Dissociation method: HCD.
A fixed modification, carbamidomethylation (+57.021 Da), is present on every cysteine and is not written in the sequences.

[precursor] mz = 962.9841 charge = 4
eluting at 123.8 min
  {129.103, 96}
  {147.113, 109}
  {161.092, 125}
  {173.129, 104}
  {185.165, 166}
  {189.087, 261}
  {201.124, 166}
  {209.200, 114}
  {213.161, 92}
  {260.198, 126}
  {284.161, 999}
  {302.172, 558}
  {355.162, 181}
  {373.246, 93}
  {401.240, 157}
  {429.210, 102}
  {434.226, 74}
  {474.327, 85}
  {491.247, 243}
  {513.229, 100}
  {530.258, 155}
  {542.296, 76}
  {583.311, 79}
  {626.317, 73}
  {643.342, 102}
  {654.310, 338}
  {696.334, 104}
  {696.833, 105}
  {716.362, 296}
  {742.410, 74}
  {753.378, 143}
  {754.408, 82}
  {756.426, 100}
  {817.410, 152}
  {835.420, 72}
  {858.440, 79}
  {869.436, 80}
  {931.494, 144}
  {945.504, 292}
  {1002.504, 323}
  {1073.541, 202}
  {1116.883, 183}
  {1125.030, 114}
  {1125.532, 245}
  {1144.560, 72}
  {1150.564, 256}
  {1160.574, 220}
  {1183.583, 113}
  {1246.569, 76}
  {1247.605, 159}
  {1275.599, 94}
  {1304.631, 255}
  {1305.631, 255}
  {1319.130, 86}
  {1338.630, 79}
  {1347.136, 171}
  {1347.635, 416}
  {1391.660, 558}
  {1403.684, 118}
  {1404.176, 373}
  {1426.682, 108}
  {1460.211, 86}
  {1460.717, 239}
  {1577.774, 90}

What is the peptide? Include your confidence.
TSIVTGGSNIILGSGKDPVLDSCSVSGSSAGSSCHTILK
ID confidence: 99%

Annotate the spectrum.
- y1, 147.113
- y2, 260.198
- y4, 474.327
- y9, 1002.504
- y10, 1073.541
- y11, 1160.574
- y12, 1247.605
- y13, 1304.631
- y14, 1391.660
- y14^2, 696.334
- y16, 1577.774
- y22^2, 1125.030
- y27^2, 1347.136
- y28^2, 1403.684
- y29^2, 1460.211
- b2, 189.087
- b3, 302.172
- b4, 401.240
- b9, 817.410
- y1-H2O, 129.103
- y27-NH3^2, 1338.630
- b3-H2O, 284.161
- a2, 161.092
- a4, 373.246
- SI-CO internal, 173.129
- IV-CO internal, 185.165
- SI internal, 201.124
- IV internal, 213.161
- y14^2+i, 696.833
- y22^2+i, 1125.532
- y13+i, 1305.631
- y27^2+i, 1347.635
- y28^2+i, 1404.176
- y29^2+i, 1460.717

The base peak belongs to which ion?
At m/z 284.161 the ion is b3-H2O, which denotes the first 3 residues (TSI), charge 1+ after loss of water.